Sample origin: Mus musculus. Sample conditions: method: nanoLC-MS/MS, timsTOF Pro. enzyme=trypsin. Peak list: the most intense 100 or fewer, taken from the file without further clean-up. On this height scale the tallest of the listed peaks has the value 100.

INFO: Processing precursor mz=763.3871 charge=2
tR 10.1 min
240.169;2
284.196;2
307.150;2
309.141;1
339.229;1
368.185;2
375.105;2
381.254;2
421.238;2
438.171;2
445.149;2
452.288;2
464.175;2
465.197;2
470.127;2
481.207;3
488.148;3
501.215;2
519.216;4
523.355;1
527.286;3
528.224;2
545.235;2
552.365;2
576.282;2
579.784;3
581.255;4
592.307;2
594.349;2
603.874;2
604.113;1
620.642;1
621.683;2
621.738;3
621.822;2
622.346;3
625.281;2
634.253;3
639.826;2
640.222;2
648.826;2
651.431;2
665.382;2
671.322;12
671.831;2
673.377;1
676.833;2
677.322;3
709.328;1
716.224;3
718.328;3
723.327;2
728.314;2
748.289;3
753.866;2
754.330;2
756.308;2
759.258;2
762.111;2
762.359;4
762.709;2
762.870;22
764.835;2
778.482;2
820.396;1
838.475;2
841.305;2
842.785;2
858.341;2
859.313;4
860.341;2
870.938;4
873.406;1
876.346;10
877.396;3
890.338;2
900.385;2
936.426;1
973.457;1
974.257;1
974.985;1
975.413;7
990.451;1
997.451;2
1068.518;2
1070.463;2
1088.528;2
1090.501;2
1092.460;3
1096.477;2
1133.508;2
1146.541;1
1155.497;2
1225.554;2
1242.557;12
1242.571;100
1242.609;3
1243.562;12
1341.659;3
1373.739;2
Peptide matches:
1. AIVPGIVQNS(+27.99)PDC(+57.02)K, 90%
Elemental formula: C65H108N18O22S
Theoretical neutral mass: 1524.7606 Da
Precursor error: -0.6 ppm
Share of listed intensity explained: 42%
Bond coverage: 8 of 13
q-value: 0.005
Protein: L-lactate dehydrogenase C chain (Ldhc, P00342)
Species: Mus musculus
Precursor neutral mass: 1524.760 Da
Peaks accounted for: b3 284.196, b4 381.254, y4-H2O 501.215, y4 519.216, y5 634.253, y12(2+) 671.322, y6 748.289, b8 778.482, y7-H2O 858.341, y7-NH3 859.313, y7 876.346, y8 975.413, y11-NH3 1225.554, y11 1242.571, y12 1341.659